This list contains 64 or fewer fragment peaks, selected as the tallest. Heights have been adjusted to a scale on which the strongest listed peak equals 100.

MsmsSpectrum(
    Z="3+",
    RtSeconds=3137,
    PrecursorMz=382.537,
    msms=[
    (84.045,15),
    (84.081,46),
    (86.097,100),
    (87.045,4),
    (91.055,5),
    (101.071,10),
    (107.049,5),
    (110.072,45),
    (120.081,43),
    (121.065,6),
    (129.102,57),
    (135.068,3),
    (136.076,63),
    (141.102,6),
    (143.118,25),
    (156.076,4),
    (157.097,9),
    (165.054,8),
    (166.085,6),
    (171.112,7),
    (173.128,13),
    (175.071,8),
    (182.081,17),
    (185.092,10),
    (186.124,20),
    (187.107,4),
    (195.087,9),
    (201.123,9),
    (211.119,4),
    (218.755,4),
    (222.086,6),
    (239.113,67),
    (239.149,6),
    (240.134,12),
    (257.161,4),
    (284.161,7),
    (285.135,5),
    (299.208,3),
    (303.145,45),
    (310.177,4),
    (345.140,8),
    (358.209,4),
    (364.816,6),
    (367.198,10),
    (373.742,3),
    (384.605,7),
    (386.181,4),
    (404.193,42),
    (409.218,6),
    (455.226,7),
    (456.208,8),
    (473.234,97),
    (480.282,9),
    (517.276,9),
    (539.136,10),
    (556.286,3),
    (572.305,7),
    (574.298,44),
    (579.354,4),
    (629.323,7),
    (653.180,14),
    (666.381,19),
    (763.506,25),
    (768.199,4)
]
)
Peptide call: KQTDVGITHF, probability 99%
Explained intensity: 69%; Cleavages seen: 8 of 9; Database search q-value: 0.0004
Interpreted peaks: 86.097 -> imm. L/I | 473.234 -> b(4) | 239.113 -> int. TH | 129.102 -> int. VG-CO | 84.081 -> imm. K-NH3 | 110.072 -> imm. H | 303.145 -> y(2) | 574.298 -> y(5) | 120.081 -> b(2)-H2O^2 | 404.193 -> y(3) | 143.118 -> int. GI-CO | 84.045 -> imm. Q-NH3 | 240.134 -> b(2)-NH3 | 101.071 -> imm. Q | 517.276 -> y(4) | 157.097 -> int. VG | 345.140 -> int. QTD | 456.208 -> b(4)-NH3 | 455.226 -> b(4)-H2O | 572.305 -> b(5) | 629.323 -> b(6) | 171.112 -> int. GI | 409.218 -> int. GITH | 239.149 -> b(2)-H2O | 166.085 -> y(1) | 285.135 -> y(2)-H2O | 386.181 -> y(3)-H2O | 358.209 -> b(3) | 257.161 -> b(2) | 211.119 -> int. TH-CO | 556.286 -> y(5)-H2O

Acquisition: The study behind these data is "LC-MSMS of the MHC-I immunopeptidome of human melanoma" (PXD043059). Sample organism: Homo sapiens. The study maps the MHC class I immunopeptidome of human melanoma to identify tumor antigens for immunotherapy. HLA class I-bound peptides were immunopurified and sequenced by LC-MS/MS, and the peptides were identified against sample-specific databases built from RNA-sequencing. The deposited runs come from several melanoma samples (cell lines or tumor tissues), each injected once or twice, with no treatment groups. Recorded for this sample: extract: MHC class I immunoprecipitated peptides. No protease step here; the peptides were measured undigested. The spectra were recorded on orbitrap.